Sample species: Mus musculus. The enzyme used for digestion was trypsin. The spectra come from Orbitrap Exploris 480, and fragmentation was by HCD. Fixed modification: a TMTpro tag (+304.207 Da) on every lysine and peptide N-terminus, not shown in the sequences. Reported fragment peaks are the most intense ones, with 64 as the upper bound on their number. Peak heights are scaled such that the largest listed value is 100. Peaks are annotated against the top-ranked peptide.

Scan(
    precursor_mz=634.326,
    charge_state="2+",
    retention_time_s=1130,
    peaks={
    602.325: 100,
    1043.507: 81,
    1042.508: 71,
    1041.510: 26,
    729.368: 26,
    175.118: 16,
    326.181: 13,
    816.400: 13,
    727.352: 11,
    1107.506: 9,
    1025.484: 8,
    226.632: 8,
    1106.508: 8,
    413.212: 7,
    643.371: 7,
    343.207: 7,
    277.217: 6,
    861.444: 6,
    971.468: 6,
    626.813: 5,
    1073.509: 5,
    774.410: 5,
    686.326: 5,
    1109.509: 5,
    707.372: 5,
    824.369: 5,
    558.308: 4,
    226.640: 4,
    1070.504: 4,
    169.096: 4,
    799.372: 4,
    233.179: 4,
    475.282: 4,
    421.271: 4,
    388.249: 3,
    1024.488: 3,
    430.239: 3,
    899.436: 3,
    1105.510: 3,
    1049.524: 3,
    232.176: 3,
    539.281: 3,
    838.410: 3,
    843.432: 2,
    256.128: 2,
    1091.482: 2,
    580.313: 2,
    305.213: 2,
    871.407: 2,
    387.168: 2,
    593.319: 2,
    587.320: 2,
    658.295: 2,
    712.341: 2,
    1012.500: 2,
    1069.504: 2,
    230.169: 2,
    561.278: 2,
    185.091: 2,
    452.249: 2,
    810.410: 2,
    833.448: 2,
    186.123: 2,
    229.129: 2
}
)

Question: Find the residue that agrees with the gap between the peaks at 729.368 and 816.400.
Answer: The residue mass of serine (S) is 87.032, which matches the gap of 87.032.

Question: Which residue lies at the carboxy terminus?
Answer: R = arginine.

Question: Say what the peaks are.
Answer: 602.325 (parent-CH4SO++), 729.368 (y(7)+), 175.118 (y(1)+), 326.181 (y(3)-NH3+), 816.400 (y(8)+), 413.212 (y(4)-NH3+), 643.371 (b(4)-CH4SO+), 343.207 (y(3)+), 861.444 (b(6)-CH4SO+), 774.410 (b(5)-CH4SO+), 707.372 (b(4)+), 799.372 (y(8)-NH3+), 475.282 (b(2)-CH4SO+), 430.239 (y(4)+), 539.281 (b(2)+), 838.410 (b(5)+), 305.213 (intact tag), 712.341 (y(7)-NH3+), 561.278 (y(5)+), 452.249 (b(1)+), 810.410 (a(5)+), 229.129 (y(2)-NH3+)

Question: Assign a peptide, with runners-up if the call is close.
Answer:
- M(+15.99)SPAMSPAR 99%

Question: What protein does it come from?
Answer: Titin (Ttn, A2ASS6), residues 1419 to 1427.

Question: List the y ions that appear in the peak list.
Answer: y1, y3, y4, y5, y7 and y8.

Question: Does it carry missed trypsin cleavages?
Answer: Zero.

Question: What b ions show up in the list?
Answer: b1, b2, b4 and b5.